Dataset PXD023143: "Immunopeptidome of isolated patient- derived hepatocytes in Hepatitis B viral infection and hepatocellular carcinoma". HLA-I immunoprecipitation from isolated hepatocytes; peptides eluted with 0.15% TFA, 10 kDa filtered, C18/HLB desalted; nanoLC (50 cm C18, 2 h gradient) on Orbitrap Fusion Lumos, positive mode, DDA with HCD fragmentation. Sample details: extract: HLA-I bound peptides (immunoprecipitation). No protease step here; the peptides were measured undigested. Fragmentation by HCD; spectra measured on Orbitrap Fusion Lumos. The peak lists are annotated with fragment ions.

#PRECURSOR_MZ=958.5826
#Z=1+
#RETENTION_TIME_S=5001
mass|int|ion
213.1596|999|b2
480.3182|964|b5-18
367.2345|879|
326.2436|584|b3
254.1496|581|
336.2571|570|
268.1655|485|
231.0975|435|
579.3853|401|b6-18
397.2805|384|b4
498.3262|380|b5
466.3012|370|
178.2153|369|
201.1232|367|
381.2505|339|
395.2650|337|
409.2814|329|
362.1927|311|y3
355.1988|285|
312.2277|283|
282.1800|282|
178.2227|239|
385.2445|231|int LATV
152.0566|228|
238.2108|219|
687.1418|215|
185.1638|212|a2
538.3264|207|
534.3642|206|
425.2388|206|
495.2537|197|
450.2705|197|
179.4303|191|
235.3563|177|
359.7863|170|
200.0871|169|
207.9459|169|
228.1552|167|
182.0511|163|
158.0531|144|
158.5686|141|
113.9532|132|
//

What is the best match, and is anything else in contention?
1. VLLATVTEL (confidence 0.99)

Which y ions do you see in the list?
y3.

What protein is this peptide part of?
Solute carrier family 35 member E1 (SLC35E1, Q96K37), residues 176 to 184.

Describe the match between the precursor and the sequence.
Taking 958.5819 as the calculated m/z, the error equals +0.7 ppm.